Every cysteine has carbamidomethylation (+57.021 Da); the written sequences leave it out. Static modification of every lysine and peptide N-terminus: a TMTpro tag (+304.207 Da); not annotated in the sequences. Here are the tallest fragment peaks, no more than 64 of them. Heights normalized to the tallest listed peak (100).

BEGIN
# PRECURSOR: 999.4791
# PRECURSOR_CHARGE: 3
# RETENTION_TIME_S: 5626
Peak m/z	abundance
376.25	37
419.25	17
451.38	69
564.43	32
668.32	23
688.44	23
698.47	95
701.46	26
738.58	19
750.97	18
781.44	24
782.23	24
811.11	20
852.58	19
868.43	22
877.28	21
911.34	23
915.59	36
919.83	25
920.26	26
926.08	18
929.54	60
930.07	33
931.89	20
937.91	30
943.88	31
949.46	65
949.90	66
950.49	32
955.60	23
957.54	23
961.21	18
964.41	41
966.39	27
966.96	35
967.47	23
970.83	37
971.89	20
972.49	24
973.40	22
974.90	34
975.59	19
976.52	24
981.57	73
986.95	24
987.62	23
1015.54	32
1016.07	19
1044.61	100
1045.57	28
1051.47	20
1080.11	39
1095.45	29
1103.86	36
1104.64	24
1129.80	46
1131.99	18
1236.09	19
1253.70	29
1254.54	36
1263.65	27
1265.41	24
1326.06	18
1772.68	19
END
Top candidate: NPGASLAEPLFVENDSSSSGLEDATAN, probable, 90%
Formula: C120[13C]7H199N31[15N]2O50
Mass error: -2.1 ppm
Cleavages seen: 10 of 26
Protein match: Isoform D of Kinesin light chain 1 (KLC1, Q07866-10)
Taxon: Homo sapiens
Neutral mass: 2995.415 Da
Peak assignments: y4 at 376.25; b1 at 419.25; b11++ at 701.46; b12++ at 750.97; b7 at 915.59; b15++ at 930.07; y10 at 964.41; b8 at 1044.61; b8 13C at 1045.57; y11 at 1051.47; b19++ at 1103.86; b22++ or y13 at 1253.70

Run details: Organism: Homo sapiens. Sample details: material: cultured cells; mixed conditions: mesothelioma patient-derived cell lines 7T, 8T, 13T and healthy primary control cells. Digestion was done with trypsin. Instrument: Orbitrap Fusion Lumos, CID. Low-resolution MS/MS; allow 0.5 m/z on fragment masses.